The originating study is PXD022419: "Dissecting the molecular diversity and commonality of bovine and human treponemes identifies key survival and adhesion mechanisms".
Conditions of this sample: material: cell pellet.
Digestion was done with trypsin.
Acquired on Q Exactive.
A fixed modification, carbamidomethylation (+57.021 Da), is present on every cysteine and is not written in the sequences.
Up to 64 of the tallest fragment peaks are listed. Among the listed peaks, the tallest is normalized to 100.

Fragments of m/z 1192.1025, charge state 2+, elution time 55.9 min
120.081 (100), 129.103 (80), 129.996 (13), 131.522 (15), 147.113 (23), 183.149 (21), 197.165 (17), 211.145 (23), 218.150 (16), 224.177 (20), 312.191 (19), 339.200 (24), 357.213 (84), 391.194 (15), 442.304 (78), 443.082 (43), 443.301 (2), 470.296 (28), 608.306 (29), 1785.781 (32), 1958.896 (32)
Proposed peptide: KLDIPLTFKDCTEVDFNEAK
Confidence: good, 90%
Modifications: only the fixed ones
Molecular formula: C106H167N25O35S
Calculated monoisotopic mass: 2382.1777 Da
Precursor mass error: +5.3 ppm
Matched intensity: 78%
Bonds covered: 5 of 19
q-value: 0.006
Measured neutral mass: 2382.190 Da
Peak annotations:
* 147.113 = y1
* 218.150 = y2
* 608.306 = y5
* 357.213 = b3
* 470.296 = b4
* 129.103 = y1-H2O
* 224.177 = b2-H2O
* 339.200 = b3-H2O
* 442.304 = a4
* 183.149 = internal IP-CO
* 211.145 = internal IP
* 312.191 = internal PLT
* 391.194 = internal FKD
* 120.081 = immonium F